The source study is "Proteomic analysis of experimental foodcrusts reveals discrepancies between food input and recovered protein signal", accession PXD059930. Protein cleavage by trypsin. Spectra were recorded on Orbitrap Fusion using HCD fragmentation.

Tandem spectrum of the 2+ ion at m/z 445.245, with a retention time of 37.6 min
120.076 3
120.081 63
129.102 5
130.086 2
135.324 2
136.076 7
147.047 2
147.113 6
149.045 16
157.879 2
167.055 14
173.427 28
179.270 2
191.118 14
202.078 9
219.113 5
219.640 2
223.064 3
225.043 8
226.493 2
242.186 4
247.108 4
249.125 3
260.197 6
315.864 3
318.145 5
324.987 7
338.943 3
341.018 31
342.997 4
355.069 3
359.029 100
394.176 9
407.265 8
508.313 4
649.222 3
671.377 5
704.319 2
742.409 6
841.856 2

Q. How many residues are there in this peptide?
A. Its length is 7 residues.

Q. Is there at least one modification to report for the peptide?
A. No, none to report.

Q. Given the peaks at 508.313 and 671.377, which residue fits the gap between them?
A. The interval measures 163.064 and matches tyrosine (Y), residue mass 163.063.

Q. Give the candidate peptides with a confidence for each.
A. FAYTFLK
Confidence: 0.99

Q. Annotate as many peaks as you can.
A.
147.11: y(1)
260.20: y(2)
407.27: y(3)
508.31: y(4)
671.38: y(5)
742.41: y(6)
219.11: b(2)
129.10: y(1)-18
130.09: y(1)-17
242.19: y(2)-18
191.12: a(2)
120.08: imm(F)
136.08: imm(Y)

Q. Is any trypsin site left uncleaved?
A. No site was missed.

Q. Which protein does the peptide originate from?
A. Ryanodine receptor 3 isoform X1 (LOC106608253, A0ABM3F158, Salmo salar), residues 2822 to 2828 (not unique: other genes encoding it, 1).